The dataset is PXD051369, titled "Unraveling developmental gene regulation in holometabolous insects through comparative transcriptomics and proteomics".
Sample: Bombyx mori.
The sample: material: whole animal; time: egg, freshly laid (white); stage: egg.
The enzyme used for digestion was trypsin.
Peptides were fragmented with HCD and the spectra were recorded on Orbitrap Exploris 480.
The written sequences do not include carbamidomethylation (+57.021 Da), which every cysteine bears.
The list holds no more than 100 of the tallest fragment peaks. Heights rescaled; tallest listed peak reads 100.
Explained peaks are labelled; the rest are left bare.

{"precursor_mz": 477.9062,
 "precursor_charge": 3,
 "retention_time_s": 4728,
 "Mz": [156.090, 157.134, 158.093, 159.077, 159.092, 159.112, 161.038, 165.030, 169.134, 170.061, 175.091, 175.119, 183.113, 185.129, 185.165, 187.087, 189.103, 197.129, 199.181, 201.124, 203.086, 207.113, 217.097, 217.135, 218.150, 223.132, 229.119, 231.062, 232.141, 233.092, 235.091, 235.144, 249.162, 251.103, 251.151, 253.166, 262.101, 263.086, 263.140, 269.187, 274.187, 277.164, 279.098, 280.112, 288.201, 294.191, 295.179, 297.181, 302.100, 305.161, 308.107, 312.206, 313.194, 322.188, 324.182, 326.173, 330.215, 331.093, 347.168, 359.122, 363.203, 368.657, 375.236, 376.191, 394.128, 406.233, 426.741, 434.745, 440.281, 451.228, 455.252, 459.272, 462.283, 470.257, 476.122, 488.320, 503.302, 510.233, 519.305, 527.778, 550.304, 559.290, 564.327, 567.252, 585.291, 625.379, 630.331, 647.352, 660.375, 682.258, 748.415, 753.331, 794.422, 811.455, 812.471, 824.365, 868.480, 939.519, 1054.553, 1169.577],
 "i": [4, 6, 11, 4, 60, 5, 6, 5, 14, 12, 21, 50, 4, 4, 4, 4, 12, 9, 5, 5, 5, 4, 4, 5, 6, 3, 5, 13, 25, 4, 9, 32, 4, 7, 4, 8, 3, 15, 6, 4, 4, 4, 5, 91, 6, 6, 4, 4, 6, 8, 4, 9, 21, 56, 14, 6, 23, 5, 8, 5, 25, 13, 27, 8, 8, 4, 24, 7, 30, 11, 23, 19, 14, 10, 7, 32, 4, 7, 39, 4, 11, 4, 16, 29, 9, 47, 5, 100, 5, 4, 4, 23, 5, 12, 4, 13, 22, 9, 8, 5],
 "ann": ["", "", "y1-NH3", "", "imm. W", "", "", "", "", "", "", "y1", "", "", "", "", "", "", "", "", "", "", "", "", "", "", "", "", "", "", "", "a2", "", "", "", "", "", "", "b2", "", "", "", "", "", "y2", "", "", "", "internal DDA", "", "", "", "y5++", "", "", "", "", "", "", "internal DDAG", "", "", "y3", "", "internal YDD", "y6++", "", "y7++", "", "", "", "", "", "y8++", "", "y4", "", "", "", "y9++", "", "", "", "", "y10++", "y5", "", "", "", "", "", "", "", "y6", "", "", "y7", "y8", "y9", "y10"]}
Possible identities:
1) VYDDAGWHISIR, confident, 99%
Modifications: none
Molecular formula: C65H94N18O19
Theoretical neutral mass: 1430.6943 Da
Error: +1.7 ppm
Explained intensity: 30%
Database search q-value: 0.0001
From protein: Peptidase M3A/M3B catalytic domain-containing protein (A0A8R1WQU7)
Observed mass: 1430.697 Da
Order not shown by the fragments: V1-Y2